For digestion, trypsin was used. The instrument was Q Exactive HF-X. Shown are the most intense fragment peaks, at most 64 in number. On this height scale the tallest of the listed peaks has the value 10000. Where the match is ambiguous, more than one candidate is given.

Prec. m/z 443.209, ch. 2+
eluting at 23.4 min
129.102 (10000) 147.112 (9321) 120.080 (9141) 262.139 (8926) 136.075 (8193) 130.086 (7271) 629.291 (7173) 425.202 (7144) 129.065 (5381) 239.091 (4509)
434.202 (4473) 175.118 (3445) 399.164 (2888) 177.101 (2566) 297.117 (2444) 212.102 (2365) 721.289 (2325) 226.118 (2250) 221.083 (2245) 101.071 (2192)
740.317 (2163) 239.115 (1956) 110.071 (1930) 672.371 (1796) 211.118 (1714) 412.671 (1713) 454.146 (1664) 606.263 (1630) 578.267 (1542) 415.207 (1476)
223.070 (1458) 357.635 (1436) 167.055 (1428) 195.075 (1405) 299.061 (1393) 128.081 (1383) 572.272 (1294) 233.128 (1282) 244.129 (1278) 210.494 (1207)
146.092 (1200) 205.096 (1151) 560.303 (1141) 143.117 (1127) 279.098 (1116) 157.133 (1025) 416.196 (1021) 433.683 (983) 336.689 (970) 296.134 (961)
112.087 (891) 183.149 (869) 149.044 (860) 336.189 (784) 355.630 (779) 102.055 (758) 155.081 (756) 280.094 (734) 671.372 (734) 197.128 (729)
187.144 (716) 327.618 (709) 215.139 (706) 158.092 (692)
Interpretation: QQGFYDK, 0.99
Elemental formula: C40H56N10O13
Bonds covered: 5 of 6
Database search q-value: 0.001
Identified fragments: 101.071: a1, 120.080: imm. F, 129.102: y1-H2O, 130.086: y1-NH3, 136.075: imm. Y, 147.112: y1, 177.101: internal GF-CO, 205.096: internal GF, 239.115: b2-H2O, 244.129: y2-H2O, 262.139: y2, 279.098: internal YD, 296.134: b3-H2O, 297.117: b3-NH3, 425.202: y3, 434.202: parent-H2O^2+, 572.272: y4, 606.263: b5-H2O, 629.291: y5, 721.289: b6-H2O, 740.317: y6-NH3